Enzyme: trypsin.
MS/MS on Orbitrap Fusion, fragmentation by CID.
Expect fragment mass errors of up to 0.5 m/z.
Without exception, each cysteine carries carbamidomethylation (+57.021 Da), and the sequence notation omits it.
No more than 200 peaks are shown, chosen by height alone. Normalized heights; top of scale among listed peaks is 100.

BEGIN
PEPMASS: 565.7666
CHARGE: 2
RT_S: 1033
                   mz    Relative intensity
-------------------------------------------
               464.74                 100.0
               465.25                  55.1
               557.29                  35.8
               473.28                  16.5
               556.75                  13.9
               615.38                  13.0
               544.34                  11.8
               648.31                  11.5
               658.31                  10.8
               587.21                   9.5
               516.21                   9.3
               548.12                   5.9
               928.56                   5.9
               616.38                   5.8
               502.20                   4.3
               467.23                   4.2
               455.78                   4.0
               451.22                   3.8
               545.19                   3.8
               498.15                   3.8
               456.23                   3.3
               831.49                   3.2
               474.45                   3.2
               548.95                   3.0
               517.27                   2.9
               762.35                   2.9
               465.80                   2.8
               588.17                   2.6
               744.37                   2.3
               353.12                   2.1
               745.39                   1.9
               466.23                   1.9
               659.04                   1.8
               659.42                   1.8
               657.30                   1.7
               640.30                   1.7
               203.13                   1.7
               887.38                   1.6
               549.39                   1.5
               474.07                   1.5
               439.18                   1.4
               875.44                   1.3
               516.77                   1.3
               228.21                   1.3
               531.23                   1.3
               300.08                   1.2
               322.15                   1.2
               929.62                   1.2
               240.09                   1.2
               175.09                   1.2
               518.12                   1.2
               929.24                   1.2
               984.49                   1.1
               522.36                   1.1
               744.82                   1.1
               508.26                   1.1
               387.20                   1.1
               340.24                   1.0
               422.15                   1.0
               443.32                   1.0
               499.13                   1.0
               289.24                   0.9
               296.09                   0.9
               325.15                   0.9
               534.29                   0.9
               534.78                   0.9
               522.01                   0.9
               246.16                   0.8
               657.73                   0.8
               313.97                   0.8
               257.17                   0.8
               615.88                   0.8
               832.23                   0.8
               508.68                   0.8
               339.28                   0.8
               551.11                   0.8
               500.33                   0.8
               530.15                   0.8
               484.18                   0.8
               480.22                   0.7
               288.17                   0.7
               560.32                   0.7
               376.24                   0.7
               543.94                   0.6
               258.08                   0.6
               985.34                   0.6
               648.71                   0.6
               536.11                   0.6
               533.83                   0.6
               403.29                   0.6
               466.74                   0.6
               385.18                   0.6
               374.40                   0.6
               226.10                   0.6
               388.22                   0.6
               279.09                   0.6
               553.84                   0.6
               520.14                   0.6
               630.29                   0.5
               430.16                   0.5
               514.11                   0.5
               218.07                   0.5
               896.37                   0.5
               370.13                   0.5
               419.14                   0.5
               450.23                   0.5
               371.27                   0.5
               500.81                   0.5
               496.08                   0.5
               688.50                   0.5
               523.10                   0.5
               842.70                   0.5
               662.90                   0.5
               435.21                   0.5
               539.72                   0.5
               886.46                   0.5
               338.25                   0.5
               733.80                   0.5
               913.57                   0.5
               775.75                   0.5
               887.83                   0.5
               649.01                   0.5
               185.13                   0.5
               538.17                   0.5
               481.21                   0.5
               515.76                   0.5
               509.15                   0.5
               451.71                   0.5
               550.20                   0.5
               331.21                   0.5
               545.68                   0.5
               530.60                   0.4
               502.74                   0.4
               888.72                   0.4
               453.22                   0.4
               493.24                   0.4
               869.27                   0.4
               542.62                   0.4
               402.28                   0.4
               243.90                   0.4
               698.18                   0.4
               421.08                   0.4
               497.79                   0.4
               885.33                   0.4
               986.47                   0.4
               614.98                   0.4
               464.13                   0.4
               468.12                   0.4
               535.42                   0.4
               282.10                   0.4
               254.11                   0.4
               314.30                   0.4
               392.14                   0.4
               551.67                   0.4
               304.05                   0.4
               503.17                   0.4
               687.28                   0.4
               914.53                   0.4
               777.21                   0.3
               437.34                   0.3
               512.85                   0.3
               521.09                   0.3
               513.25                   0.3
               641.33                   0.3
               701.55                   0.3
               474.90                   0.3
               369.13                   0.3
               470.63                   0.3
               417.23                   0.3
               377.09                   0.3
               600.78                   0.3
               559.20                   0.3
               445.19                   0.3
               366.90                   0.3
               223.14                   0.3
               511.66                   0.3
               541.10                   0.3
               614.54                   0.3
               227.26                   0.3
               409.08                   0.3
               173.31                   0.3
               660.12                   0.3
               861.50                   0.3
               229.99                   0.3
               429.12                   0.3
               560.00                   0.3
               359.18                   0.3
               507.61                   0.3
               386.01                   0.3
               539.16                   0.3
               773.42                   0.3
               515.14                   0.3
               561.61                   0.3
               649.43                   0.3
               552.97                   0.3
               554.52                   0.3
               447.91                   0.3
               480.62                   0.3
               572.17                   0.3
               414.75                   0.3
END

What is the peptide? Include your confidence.
SDPSEAAPSAAK
Confidence in the match: 99%

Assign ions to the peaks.
455.78,y10-H2O(2+)
456.23,y5-NH3
464.74,y10(2+)
473.28,y5
498.15,b5-H2O
499.13,b5-H2O 13C
516.21,b5
544.34,y6
545.19,y6 13C
556.75,precursor-H2O(2+)
587.21,b6
588.17,b6 13C
615.38,y7
658.31,b7
744.37,y8
831.49,y9
928.56,y10

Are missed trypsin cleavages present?
No missed cleavages.

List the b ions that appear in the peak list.
b5, b6 and b7.

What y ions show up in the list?
y5, y6, y7, y8, y9 and y10.

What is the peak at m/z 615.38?
The peak at m/z 615.38 comes from y7, that is, the last 7 residues (AAPSAAK), charge 1+.